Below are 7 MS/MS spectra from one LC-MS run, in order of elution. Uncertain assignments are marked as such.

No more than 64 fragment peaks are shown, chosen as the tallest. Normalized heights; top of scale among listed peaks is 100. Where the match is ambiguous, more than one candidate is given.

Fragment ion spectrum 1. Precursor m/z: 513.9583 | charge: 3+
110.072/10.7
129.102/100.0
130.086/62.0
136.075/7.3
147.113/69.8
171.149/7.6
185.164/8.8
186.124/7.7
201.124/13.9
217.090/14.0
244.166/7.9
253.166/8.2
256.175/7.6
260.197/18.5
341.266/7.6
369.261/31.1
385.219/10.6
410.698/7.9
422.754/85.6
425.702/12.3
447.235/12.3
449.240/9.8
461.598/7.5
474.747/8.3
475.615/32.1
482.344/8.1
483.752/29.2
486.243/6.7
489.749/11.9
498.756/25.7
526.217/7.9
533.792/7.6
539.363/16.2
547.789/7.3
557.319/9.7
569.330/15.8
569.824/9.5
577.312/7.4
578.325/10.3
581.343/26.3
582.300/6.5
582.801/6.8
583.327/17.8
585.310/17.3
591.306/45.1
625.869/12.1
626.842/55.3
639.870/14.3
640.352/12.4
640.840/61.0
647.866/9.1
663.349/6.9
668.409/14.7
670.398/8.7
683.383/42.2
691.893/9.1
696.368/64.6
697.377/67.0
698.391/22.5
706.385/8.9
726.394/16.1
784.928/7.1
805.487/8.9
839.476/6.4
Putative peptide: DLRPVDNRQSVLK (high, 99%)
PTMs: none; Mass error: +0.1 ppm
Peak assignments:
129.102	y1-18
422.754	y7^2
147.113	y1
697.377	b12^2
696.368	b6
130.086	y1-17
640.840	b11^2
591.306	b10^2
475.615	y12^3
581.343	b5
260.197	y2
201.124	a2
385.219	b3
578.325	y10^2
647.866	y11-17^2
547.789	b9^2
582.801	b10-18^2+i
486.243	internal-NRQS
582.300	b10-18^2

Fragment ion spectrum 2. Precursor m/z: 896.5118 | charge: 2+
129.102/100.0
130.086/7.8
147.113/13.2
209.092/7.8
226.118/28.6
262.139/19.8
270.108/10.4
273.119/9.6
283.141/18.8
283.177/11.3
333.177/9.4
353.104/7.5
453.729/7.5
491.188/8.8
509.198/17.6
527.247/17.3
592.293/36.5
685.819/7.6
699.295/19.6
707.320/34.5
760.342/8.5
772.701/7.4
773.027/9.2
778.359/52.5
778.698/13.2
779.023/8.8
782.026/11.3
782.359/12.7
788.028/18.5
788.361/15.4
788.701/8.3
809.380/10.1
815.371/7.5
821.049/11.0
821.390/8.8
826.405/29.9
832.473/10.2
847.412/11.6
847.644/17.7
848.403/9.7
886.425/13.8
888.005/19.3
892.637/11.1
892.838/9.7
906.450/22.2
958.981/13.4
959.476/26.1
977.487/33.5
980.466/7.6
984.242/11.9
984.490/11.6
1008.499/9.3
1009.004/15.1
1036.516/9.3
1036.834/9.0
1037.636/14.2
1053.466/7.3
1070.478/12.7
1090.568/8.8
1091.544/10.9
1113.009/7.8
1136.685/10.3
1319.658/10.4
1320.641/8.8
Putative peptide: TGNLGNVVHIERLKNK (fairly high, 90%)
PTMs: none; Mass error: -1.4 ppm; From protein: Ribosomal protein eL22-like 1 (Rpl22l1, Q9D7S7)
Peak assignments:
129.102	y1-18
888.005	prec-17^2
1037.636	y8
147.113	y1
1136.685	y9
273.119	b3
130.086	y1-17

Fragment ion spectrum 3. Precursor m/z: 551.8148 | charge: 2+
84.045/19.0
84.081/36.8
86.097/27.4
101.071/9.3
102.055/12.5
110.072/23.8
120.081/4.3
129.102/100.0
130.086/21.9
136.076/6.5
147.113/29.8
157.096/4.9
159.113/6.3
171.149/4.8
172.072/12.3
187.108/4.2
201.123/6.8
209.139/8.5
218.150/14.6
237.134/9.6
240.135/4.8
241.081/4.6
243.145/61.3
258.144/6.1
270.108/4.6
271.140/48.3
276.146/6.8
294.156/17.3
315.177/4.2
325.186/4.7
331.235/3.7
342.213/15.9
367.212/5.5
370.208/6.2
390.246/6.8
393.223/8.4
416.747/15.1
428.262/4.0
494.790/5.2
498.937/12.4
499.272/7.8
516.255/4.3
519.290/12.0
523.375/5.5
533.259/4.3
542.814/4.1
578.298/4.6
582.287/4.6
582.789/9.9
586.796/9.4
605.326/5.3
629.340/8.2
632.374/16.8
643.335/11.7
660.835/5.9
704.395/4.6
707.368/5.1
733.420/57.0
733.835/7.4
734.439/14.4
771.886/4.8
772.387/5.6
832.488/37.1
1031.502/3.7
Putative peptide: KQDVLRSEK (medium, 70%)
Peak assignments:
129.102	y1-18
84.081	imm(K-17)
147.113	y1
86.097	imm(L/I)
130.086	y1-17
84.045	imm(E-18)
632.374	y5
102.055	imm(E)
519.290	y4
101.071	imm(Q)
258.144	y2-18
240.135	b2-17
542.814	prec-18^2

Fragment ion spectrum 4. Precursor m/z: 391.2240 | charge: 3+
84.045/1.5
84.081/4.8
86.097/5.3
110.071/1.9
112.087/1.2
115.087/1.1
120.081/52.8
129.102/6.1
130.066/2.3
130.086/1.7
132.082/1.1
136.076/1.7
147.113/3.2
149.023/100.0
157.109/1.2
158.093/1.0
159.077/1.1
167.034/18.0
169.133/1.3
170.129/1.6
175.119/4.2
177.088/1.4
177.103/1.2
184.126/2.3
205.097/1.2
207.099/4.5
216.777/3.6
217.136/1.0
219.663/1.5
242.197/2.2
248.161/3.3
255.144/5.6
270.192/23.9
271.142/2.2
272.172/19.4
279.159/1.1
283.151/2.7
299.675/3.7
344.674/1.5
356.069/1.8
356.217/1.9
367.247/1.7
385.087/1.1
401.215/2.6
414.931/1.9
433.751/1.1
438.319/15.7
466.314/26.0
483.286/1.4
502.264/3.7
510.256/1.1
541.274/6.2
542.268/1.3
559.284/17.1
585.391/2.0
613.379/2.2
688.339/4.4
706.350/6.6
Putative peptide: RLPVFGTEPR (high, 99%)
PTMs: none; Mass error: -0.7 ppm; From protein: CCN family member 1 (Ccn1, P18406)
Peak assignments:
120.081	imm(F)
466.314	b4
270.192	b2
272.172	y2
559.284	y5
438.319	a4
706.350	y6
541.274	y5-18
255.144	y2-17
86.097	imm(L/I)
688.339	y6-18
175.119	y1
502.264	y4
401.215	y3
184.126	b3^2
271.142	y5-18^2
242.197	a2
613.379	b5
585.391	a5
367.247	b3
344.674	y6-18^2
84.045	imm(E-18)
177.103	internal-FG-28
112.087	imm(R-17)
157.109	y1-18
205.097	internal-FG
159.077	internal-GT
158.093	y1-17

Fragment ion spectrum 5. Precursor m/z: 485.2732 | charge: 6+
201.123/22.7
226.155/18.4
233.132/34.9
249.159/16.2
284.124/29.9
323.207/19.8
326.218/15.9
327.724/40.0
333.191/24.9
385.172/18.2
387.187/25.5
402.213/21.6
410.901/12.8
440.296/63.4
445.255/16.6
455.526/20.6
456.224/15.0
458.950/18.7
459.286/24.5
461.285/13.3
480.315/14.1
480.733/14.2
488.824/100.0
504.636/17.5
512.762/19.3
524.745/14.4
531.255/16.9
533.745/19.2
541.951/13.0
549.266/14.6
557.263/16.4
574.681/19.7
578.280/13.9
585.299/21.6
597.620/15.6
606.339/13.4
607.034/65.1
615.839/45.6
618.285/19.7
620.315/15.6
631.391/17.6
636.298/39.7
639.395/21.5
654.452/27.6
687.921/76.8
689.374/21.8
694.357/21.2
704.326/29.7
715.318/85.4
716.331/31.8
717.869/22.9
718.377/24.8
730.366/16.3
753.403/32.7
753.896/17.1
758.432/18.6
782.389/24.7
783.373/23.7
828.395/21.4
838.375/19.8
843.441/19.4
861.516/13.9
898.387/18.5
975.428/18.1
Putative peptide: MISGRPAM[Oxidation]DIPPIHPGMIPPKPLIRR (low, 50%); or M[Oxidation]ISGRPAMDIPPIHPGMIPPKPLIRR (very low, 35%)
The site of the modification is ambiguous.
From protein: Protein PRRC2C (Prrc2c, Q3TLH4)
Peak assignments (top candidate):
488.824	y8^2
687.921	y12^2
607.034	y16^3
440.296	y7^2
327.724	y5^2
459.286	y12^3+i
639.395	y11^2
323.207	internal-PPK
574.681	y15^3
458.950	y12^3
975.428	b9
504.636	y13^3
445.255	internal-PPIH
326.218	y8^3
480.315	y8-17^2
861.516	y15^2

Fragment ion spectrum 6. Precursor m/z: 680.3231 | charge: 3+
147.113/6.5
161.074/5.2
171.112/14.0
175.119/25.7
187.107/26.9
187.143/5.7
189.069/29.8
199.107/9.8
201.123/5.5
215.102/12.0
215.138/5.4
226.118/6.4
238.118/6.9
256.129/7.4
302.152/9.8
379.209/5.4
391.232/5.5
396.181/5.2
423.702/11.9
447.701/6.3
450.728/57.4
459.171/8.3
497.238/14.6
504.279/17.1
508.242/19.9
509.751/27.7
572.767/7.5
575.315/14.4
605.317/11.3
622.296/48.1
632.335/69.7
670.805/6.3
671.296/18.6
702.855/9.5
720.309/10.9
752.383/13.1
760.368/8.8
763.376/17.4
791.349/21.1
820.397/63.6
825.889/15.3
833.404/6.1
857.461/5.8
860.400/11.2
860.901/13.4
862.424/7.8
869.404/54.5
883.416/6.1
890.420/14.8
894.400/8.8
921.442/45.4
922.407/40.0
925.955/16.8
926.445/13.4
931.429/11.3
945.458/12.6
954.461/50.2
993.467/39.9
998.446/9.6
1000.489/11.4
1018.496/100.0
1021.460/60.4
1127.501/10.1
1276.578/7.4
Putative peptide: MGLSMDRMVPTGMGASLER (high, 99%)
PTMs: none; Mass error: +0.3 ppm; From protein: Heterogeneous nuclear ribonucleoprotein M (Hnrnpm, Q9D0E1)
Peak assignments:
1018.496	y10
632.335	y6
820.397	y8
1021.460	b9
869.404	y16^2
954.461	y18^2
921.442	y9
993.467	a9
189.069	b2
509.751	y10^2
175.119	y1
791.349	b7
763.376	y7
504.279	y4
925.955	y17^2
825.889	y15^2
575.315	y5
171.112	internal-GL
860.901	y16-17^2
945.458	y18-18^2
1000.489	y10-18
860.400	y16-18^2
199.107	internal-PT
302.152	b3
702.855	y13^2
760.368	y14^2
256.129	internal-PTG
1276.578	b12
238.118	internal-PTG-18
201.123	internal-LS
396.181	b7^2
161.074	a2

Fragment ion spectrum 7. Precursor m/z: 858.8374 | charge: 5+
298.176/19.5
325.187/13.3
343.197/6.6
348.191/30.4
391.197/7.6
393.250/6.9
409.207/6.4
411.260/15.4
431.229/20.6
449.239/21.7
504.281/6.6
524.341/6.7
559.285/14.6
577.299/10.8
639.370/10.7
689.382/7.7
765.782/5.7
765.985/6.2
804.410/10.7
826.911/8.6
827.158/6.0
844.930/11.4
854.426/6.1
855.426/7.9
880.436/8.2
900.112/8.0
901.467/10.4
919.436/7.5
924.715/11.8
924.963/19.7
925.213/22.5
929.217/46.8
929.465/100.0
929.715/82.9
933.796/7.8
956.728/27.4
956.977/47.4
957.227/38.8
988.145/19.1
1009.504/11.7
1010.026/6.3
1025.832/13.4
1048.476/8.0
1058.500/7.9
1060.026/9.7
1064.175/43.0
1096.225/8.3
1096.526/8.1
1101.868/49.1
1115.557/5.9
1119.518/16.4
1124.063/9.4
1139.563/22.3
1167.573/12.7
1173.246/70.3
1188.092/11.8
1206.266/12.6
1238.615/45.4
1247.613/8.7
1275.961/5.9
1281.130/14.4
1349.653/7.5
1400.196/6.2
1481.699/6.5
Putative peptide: SFLTQPVTLLDIYTHWQQTSELGQKQKAEDDETLQAK (high, 99%)
PTMs: none; Mass error: +0.3 ppm; From protein: Treacle protein (Tcof1, O08784)
Peak assignments:
1173.246	y30^3
1101.868	y28^3
956.977	y17-18^2
1238.615	y32^3
1064.175	y27^3
348.191	b3
1139.563	y29^3
449.239	b4
431.229	b4-18
298.176	internal-PVT
988.145	y25^3
1119.518	y10
411.260	internal-PVTL
559.285	b5-18
1281.130	y22^2
1025.832	y26^3
325.187	internal-QPV
1206.266	y31^3
1188.092	y21^2
1009.504	y18^2
844.930	y15^2
577.299	b5
639.370	internal-PVTLLD
804.410	y7
901.467	y16^2
1060.026	y19^2
1124.063	y20^2
1247.613	y11
1048.476	y9
900.112	y23^3
855.426	prec-17^5
933.796	y24^3
689.382	y6
919.436	y8
1349.653	y23^2
524.341	internal-PVTLL
343.197	internal-LTQ
1481.699	y25^2
1400.196	y24^2
854.426	y22^3
1115.557	y20-17^2

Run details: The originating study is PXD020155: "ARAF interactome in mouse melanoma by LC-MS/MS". Source species: Mus musculus. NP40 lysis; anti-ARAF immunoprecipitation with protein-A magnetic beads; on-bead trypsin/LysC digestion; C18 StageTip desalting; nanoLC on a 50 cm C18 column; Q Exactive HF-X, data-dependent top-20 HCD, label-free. The sample was digested using trypsin. Spectra from Q Exactive HF-X, fragmentation method HCD.